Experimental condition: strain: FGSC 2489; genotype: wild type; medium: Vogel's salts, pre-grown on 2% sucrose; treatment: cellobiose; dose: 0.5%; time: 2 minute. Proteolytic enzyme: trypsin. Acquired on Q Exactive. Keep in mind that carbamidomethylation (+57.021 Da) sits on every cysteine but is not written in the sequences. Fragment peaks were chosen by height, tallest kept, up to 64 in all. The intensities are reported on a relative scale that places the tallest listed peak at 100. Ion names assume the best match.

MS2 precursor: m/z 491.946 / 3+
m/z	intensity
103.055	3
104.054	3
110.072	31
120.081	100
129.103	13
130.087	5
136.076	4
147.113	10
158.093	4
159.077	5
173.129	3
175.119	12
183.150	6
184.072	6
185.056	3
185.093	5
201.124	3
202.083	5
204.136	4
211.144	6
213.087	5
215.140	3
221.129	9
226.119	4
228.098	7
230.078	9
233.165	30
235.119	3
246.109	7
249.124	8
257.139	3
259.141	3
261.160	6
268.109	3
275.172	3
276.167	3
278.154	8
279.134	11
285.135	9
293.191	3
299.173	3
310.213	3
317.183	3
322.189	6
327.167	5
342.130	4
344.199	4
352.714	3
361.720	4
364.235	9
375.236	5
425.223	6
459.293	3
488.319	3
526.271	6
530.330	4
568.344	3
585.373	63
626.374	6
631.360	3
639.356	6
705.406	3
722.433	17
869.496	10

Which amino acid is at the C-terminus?
Arginine, i.e. R.

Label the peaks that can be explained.
imm. H 110.072
imm. F 120.081
y1-NH3 158.093
int TG 159.077
int VT-CO 173.129
y1 175.119
int PI-CO 183.150
int VT 201.124
int PI 211.144
int LT 215.140
int TGS-H2O 228.098
a2 233.165
int HP 235.119
int TGS 246.109
int FH-CO 257.139
y2-NH3 259.141
b2 261.160
y2 276.167
int FH 285.135
y5²⁺ 293.191
int PIV 310.213
b3-H2O 344.199
y6-H2O²⁺ 352.714
y6²⁺ 361.720
y3 375.236
y4 488.319
y5-NH3 568.344
y5 585.373
y6-NH3 705.406
y6 722.433
y7 869.496

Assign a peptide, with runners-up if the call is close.
1. FLTGSVFHPIVTR, probability 99%